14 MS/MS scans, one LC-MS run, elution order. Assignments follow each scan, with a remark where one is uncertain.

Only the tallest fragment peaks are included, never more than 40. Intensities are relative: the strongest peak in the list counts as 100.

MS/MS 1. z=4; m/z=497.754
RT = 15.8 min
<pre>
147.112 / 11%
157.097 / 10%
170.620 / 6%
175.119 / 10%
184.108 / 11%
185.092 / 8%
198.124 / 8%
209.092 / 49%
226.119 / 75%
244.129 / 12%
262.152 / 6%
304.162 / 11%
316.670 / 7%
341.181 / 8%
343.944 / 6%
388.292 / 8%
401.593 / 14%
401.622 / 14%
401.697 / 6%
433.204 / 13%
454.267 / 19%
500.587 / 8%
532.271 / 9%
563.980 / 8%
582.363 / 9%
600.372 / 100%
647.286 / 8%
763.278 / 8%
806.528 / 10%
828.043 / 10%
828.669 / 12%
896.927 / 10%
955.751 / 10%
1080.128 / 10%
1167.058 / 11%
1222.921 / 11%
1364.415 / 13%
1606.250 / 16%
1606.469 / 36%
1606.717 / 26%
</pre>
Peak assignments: 147.112 [y1], 226.119 [b2-H2O], 244.129 [b2], 341.181 [b3], 388.292 [y3], 454.267 [int PDKL], 582.363 [y5-H2O], 600.372 [y5], 647.286 [int PSSTHH]
Call: DKPSSTHHQQNQPDKLK
Confidence in the match: fairly confident
Modifications: none; Precursor neutral mass: 1986.987 Da

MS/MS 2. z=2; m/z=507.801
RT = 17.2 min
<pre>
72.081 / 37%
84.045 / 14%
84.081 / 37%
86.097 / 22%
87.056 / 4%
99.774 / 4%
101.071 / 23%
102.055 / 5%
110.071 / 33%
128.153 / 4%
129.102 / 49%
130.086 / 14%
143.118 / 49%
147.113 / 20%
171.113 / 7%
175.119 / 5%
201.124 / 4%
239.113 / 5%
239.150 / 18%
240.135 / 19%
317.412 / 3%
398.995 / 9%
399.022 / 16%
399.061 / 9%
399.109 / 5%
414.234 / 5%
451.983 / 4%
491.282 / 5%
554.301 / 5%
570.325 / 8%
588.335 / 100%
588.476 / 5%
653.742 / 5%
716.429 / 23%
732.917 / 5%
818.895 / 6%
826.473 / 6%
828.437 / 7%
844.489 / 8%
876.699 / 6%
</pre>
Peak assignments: 72.081 [immonium V], 84.045 [immonium Q-NH3], 84.081 [immonium K-NH3], 86.097 [immonium L/I], 101.071 [immonium Q], 129.102 [y1-H2O], 130.086 [y1-NH3], 143.118 [a2], 147.113 [y1], 171.113 [b2], 201.124 [int SL], 414.234 [y8-NH3++], 491.282 [y5], 570.325 [y6-H2O], 588.335 [y6], 716.429 [y7], 826.473 [y8-H2O], 844.489 [y8]
Call: AVQKPGSSLK
Confidence in the match: confident
Modifications: none; Source protein: RRM domain-containing protein (A0A5K4EZF5); Precursor neutral mass: 1013.587 Da

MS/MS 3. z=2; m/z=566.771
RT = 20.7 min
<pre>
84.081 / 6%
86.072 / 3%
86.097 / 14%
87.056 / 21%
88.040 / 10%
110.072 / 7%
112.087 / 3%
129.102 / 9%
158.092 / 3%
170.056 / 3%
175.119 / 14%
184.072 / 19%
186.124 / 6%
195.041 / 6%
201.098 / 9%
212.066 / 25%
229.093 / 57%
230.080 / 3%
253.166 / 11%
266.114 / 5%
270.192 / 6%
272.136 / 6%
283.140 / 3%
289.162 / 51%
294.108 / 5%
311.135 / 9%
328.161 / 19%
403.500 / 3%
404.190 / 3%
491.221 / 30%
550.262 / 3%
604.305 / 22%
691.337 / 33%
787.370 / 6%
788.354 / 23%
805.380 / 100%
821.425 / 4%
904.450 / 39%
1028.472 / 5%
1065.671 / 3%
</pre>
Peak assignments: 86.097 [immonium L/I], 87.056 [a1], 88.040 [immonium D], 112.087 [immonium R-NH3], 158.092 [y1-NH3], 175.119 [y1], 201.098 [a2], 212.066 [b2-NH3], 229.093 [b2], 272.136 [y2-NH3], 289.162 [y2], 311.135 [b3-NH3], 328.161 [b3], 404.190 [y3], 491.221 [y4], 604.305 [y5], 691.337 [y6], 787.370 [y7-H2O], 788.354 [y7-NH3], 805.380 [y7], 904.450 [y8]
Call: NNVNSLSDNR
Confidence in the match: confident
Modifications: none; Precursor neutral mass: 1131.527 Da

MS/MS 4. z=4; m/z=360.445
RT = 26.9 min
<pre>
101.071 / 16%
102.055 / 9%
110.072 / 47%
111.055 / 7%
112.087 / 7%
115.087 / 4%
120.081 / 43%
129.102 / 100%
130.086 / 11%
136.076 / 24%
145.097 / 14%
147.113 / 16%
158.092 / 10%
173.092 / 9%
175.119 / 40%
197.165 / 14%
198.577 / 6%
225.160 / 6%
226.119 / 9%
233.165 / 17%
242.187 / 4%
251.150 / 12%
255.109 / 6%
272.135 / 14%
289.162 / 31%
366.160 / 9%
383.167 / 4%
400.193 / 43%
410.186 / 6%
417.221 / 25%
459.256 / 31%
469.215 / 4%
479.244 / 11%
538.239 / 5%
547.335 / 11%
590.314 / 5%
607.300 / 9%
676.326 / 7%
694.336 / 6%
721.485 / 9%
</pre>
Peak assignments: 101.071 [immonium Q], 110.072 [immonium H], 112.087 [immonium R-NH3], 158.092 [y1-NH3], 175.119 [y1], 225.160 [b2-NH3], 242.187 [b2], 272.135 [y2-NH3], 289.162 [y2], 366.160 [int PMH], 400.193 [y3-NH3], 417.221 [y3], 459.256 [b8-H2O++], 479.244 [int LPMH], 590.314 [b5-NH3], 607.300 [int PMHLQ], 694.336 [int PMHLQS]
Call: KLPMHLQSSQNR
Confidence in the match: fairly confident
Modifications: none; Source protein: dihydropyrimidinase (G4VES1); Precursor neutral mass: 1437.751 Da

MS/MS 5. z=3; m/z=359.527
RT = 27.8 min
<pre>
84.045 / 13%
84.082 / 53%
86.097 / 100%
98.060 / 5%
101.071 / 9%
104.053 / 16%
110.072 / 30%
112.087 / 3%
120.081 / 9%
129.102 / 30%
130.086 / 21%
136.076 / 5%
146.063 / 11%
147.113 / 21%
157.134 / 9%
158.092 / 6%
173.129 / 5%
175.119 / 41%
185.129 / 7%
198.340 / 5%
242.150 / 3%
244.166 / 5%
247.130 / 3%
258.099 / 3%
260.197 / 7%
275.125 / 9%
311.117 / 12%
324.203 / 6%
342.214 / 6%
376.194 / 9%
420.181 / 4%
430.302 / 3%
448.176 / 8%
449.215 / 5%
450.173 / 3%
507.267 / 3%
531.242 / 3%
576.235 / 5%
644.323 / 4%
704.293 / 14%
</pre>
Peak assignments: 84.045 [immonium Q-NH3], 84.082 [immonium K-NH3], 86.097 [immonium L/I], 101.071 [immonium Q], 104.053 [immonium M], 110.072 [immonium H], 129.102 [y1-H2O], 130.086 [y1-NH3], 146.063 [a1], 147.113 [y1], 242.150 [int AGL], 247.130 [int HH-CO], 260.197 [y2], 275.125 [int HH], 311.117 [b2], 420.181 [a3], 430.302 [y4], 448.176 [b3], 576.235 [b4], 704.293 [b6]
Call: (+42.01)-MHHQAGLIK
Confidence in the match: confident
Modifications: acetylation on the N-terminus; Precursor neutral mass: 1075.559 Da

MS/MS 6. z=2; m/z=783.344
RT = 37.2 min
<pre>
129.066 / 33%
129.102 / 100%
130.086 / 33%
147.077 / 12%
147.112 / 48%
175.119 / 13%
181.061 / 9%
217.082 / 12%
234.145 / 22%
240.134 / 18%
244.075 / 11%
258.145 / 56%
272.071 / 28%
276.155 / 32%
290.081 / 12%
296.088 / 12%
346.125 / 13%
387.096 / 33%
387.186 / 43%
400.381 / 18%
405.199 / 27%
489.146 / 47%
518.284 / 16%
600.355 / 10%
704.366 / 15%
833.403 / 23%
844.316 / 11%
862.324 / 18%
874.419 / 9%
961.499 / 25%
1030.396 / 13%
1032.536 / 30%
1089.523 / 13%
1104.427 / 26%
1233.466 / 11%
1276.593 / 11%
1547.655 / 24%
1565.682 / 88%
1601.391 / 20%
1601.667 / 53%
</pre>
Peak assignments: 129.102 [y1-H2O], 130.086 [y1-NH3], 147.112 [y1], 258.145 [y2-H2O], 272.071 [b2-H2O], 276.155 [y2], 290.081 [b2], 387.096 [b3-H2O], 387.186 [y3-H2O], 405.199 [y3], 518.284 [y4], 704.366 [y5], 833.403 [y6], 844.316 [b7-H2O], 862.324 [b7], 961.499 [y7], 1030.396 [b8-H2O], 1032.536 [y8], 1276.593 [y10], 1565.682 [precursor]
Call: EC(+57.02)DEAKEWIEEK
Confidence in the match: confident
Modifications: carbamidomethylation on C2; Source protein: Spectrin alpha chain (A0A5K4F8H0); Precursor neutral mass: 1564.673 Da

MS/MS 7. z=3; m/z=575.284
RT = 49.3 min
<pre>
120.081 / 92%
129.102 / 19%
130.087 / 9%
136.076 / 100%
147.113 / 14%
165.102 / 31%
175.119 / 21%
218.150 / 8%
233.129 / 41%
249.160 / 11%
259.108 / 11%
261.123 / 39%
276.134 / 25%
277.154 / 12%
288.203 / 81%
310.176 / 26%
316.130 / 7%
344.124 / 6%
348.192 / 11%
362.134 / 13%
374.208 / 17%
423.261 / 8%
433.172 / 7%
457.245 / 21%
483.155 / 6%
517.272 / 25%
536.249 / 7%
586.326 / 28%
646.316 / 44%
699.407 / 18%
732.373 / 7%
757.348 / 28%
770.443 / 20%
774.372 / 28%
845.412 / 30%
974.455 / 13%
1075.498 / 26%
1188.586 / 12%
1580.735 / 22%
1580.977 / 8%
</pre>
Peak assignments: 120.081 [immonium F], 136.076 [immonium Y], 175.119 [y1], 233.129 [int PY-CO], 249.160 [int YL-CO], 259.108 [b2-NH3], 261.123 [int PY], 276.134 [b2], 277.154 [int YL], 288.203 [y2], 374.208 [int PYL], 517.272 [y4], 536.249 [b4], 646.316 [y5], 732.373 [b6-H2O], 757.348 [y6-NH3], 774.372 [y6], 845.412 [y7], 974.455 [y8], 1075.498 [y9], 1188.586 [y10]
Call: FQPYLTEAQENDLR
Confidence in the match: confident
Modifications: none; Source protein: Fructose-bisphosphate aldolase (P53442); Precursor neutral mass: 1722.830 Da
Another precursor seems to contribute: ESYAIYIYK, charge 2, m/z 575.30; its peaks: 147.113 [y1], 310.176 [y2], 423.261 [y3], 586.326 [y4], 699.407 [y5], 770.443 [y6]

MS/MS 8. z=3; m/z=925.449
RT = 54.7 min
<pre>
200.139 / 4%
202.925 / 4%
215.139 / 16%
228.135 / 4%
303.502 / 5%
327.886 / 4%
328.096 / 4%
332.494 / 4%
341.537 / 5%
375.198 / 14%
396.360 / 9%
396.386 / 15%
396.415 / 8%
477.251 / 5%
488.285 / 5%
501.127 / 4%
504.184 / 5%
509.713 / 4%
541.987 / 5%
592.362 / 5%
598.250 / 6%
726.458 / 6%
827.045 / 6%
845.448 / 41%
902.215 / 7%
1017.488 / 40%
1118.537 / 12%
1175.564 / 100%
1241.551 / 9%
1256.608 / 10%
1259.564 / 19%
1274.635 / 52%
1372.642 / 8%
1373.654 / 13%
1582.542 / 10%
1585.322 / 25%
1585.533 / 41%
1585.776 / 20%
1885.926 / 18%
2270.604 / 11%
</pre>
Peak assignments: 200.139 [int QV-CO], 215.139 [b2], 228.135 [int QV], 375.198 [y3], 488.285 [y4], 845.448 [y7], 1017.488 [y9], 1118.537 [y10], 1175.564 [y11], 1241.551 [b11-H2O], 1256.608 [y12-H2O], 1259.564 [b11], 1274.635 [y12], 1372.642 [b12], 1373.654 [b12 isotope], 1885.926 [y17]
Call: ITTSSDFHPSWIQVGTGDTQQIAER
Confidence in the match: fairly confident
Modifications: none; Precursor neutral mass: 2773.325 Da

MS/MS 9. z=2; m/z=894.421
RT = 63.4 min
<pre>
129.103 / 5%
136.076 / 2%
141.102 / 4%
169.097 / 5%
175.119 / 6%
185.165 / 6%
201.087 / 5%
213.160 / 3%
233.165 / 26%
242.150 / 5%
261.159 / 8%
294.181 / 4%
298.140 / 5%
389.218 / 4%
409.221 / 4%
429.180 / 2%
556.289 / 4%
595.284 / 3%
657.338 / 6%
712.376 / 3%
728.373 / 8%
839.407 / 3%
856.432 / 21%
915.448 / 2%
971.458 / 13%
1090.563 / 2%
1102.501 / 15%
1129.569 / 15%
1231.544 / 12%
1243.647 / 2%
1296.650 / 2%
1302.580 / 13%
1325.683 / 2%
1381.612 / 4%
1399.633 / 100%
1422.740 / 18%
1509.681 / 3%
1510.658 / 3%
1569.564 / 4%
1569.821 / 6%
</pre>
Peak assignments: 141.102 [int PA-CO], 169.097 [int PA], 175.119 [y1], 201.087 [int AE], 233.165 [a2], 242.150 [int LQ], 261.159 [b2], 298.140 [int PAE], 389.218 [b3], 409.221 [y3], 429.180 [int PAEM], 556.289 [y4], 657.338 [y5], 728.373 [y6], 839.407 [y7-NH3], 856.432 [y7], 971.458 [y8], 1102.501 [y9], 1231.544 [y10], 1302.580 [y11], 1381.612 [y12-H2O], 1399.633 [y12], 1509.681 [b13-NH3], 1510.658 [y13-NH3]
Call: FLQPAEMDQATFFSR
Confidence in the match: confident
Modifications: none; Source protein: AP-2 complex subunit alpha (A0A3Q0KHN0); Precursor neutral mass: 1786.827 Da
Another precursor seems to contribute: LVENDAYAGLIVPPVPPKPDFDASR, charge 3, m/z 894.14; its peaks: 213.160 [b2], 595.284 [y5], 1129.569 [y10], 1325.683 [y12], 1422.740 [y13]

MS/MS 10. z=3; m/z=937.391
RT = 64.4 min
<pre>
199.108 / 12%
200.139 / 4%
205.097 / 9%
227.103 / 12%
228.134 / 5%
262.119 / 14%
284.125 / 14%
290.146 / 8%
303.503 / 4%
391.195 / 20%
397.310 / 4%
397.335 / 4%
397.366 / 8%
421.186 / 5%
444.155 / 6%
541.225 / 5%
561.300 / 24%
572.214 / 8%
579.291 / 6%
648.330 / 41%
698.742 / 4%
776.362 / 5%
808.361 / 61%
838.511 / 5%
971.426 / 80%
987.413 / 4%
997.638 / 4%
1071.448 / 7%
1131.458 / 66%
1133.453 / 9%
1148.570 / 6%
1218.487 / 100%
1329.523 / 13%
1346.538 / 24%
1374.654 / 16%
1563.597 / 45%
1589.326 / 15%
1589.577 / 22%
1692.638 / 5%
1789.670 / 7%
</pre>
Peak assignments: 199.108 [int PE-CO], 200.139 [int NL-CO], 205.097 [b2], 227.103 [int PE], 228.134 [int NL], 262.119 [int FN], 284.125 [int PEG], 290.146 [y2], 391.195 [y3], 444.155 [int PEGC(+57.02)], 561.300 [y5], 572.214 [int PEGC(+57.02)Q], 579.291 [b5], 648.330 [y6], 776.362 [b7-NH3], 808.361 [y7], 971.426 [y8], 1131.458 [y9], 1218.487 [y10], 1329.523 [y11-NH3], 1346.538 [y11], 1563.597 [y13], 1692.638 [y14]
Call: GFFNLDVNNPEGC(+57.02)QSC(+57.02)YC(+57.02)SGLTDR
Confidence in the match: confident
Modifications: carbamidomethylation on C13, carbamidomethylation on C16 and carbamidomethylation on C18; Source protein: Laminin subunit alpha-1 (A0A5K4FDV5); Precursor neutral mass: 2809.151 Da

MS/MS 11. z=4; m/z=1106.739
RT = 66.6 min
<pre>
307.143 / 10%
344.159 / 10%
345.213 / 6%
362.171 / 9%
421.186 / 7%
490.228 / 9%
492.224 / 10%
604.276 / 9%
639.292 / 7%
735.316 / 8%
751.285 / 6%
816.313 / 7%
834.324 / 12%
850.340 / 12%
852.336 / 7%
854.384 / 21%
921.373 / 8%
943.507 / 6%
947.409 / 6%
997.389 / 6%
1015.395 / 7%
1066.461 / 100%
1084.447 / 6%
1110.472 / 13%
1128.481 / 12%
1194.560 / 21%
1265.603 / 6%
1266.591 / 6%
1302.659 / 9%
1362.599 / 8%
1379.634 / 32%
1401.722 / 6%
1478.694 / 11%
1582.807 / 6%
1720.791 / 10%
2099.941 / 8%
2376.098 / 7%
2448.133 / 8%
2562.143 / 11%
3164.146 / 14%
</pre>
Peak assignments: 307.143 [y2], 344.159 [int TQN], 362.171 [int PYT], 421.186 [y3], 490.228 [int PYTQ], 492.224 [y4], 604.276 [int PYTQN], 639.292 [y5], 735.316 [int PYTQNM], 751.285 [b7], 834.324 [b8-H2O], 852.336 [b8], 854.384 [y7], 997.389 [b9-H2O], 1015.395 [b9], 1066.461 [y9], 1110.472 [b10-H2O], 1128.481 [b10], 1194.560 [y10], 1265.603 [y11], 1362.599 [y12-NH3], 1379.634 [y12], 1478.694 [y13], 1720.791 [y15], 2099.941 [y18], 2376.098 [y20], 2562.143 [y22]
Call: YSADDAQTYLPYTQNMDAYLDTYNQVNAKPDSQFANC(+57.02)K
Confidence in the match: fairly confident
Modifications: carbamidomethylation on C37; Precursor neutral mass: 4422.927 Da

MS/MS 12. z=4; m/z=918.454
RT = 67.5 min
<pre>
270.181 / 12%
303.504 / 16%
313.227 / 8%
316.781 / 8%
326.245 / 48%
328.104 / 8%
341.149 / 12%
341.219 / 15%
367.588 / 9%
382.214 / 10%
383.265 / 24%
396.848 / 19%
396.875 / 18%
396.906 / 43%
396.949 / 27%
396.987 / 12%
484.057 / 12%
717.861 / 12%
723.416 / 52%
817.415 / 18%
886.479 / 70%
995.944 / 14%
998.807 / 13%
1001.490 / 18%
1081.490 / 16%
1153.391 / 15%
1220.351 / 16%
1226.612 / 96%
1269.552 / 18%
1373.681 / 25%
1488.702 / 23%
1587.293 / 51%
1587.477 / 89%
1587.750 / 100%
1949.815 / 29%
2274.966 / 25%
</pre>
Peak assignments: 326.245 [b3], 341.219 [y3], 723.416 [y6], 886.479 [y7], 1001.490 [y8], 1226.612 [y10], 1373.681 [y11], 1488.702 [y12], 1587.750 [b28++]
Call: VLIIGPPDTLYEGGC(+57.02)FHAELDFPQDYPERPPK
Confidence in the match: fairly confident
Modifications: carbamidomethylation on C15; Source protein: E2 ubiquitin-conjugating enzyme (G4V624); Precursor neutral mass: 3669.787 Da

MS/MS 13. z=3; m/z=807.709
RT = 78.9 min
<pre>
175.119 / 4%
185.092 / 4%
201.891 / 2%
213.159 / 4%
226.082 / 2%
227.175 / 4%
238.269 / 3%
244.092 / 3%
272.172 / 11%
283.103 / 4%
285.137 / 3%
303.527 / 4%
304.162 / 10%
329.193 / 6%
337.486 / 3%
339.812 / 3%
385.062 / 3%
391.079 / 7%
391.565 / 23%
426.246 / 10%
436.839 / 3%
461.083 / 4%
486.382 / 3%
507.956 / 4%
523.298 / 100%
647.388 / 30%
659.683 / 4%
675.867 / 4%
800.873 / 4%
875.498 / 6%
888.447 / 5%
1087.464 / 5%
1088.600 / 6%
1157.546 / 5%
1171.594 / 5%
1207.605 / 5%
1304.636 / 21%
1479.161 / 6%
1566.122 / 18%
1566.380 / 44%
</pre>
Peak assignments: 175.119 [y1], 283.103 [b3-H2O], 329.193 [y3], 426.246 [y4], 523.298 [y5], 1087.464 [b9-H2O]
Call: EGNEDYIFHLLTGYMDPPPGR
Confidence in the match: tentative
Precursor neutral mass: 2420.105 Da

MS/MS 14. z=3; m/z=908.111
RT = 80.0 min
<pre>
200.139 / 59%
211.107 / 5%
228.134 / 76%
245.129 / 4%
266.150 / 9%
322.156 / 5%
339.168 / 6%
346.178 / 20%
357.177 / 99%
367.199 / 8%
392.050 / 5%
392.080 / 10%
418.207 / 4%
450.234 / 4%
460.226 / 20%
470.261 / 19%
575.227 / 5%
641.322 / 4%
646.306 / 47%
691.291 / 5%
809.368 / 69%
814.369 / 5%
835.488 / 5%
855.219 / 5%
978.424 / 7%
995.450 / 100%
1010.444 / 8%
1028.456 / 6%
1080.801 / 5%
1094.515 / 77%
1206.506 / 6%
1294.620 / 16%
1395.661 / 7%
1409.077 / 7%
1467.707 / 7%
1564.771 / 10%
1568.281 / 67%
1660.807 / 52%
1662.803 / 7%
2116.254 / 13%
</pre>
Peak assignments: 200.139 [a2], 211.107 [b2-NH3], 228.134 [b2], 245.129 [int PF], 266.150 [int PPA], 339.168 [b3-H2O], 346.178 [int PFT], 357.177 [b3], 367.199 [int PPAT], 460.226 [y4], 470.261 [b4], 646.306 [y5], 809.368 [y6], 978.424 [y7-NH3], 995.450 [y7], 1094.515 [y8]
Call: NIEIPFTSC(+57.02)PPATSIVWYWNGNR
Confidence in the match: confident
Modifications: carbamidomethylation on C9; Source protein: Titin (A0A5K4F423); Precursor neutral mass: 2721.311 Da

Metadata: The biological material was derived from Schistosoma mansoni. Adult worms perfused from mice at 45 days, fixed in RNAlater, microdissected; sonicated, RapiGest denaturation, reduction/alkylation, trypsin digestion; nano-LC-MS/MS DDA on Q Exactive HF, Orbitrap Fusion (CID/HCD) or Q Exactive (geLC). Sample conditions: material: esophageal fragment; time: adult, 45 days after mouse infection. The digesting enzyme was trypsin.